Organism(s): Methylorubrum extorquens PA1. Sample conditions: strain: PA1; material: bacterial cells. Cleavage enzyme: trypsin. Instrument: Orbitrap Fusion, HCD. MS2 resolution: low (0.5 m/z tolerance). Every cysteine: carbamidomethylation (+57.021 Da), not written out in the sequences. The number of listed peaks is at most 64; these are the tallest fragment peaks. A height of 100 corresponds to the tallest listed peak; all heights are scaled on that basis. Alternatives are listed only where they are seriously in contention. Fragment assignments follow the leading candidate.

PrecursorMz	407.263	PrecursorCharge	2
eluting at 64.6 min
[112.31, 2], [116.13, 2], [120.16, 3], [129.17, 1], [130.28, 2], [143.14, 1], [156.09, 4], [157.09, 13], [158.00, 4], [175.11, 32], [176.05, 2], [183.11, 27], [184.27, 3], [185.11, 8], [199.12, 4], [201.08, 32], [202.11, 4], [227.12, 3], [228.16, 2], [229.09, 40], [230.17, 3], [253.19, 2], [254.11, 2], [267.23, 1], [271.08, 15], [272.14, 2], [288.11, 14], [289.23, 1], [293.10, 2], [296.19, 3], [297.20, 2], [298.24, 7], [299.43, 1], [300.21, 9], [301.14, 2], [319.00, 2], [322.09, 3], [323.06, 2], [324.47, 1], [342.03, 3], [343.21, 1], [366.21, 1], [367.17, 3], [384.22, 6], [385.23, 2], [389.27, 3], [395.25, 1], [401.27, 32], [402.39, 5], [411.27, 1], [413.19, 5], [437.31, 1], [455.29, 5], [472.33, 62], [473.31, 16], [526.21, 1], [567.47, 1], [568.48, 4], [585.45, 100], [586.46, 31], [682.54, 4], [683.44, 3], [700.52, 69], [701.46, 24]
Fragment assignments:
- y1-H2O, 157.09
- y1, 175.11
- a2, 201.08
- b2, 229.09
- y2-NH3, 271.08
- y2, 288.11
- y3-NH3, 384.22
- y3-NH3 isotope, 385.23
- y3, 401.27
- y3 isotope, 402.39
- b4, 413.19
- y4-NH3, 455.29
- y4, 472.33
- y4 isotope, 473.31
- y5, 585.45
- y5 isotope, 586.46
- y6, 700.52
- y6 isotope, 701.46
First choice: IDLALLR (favoured, 65%); LDIAILR (outside chance, 30%)
These differ only by I and L, which have the same mass.
Measured neutral mass: 812.511 Da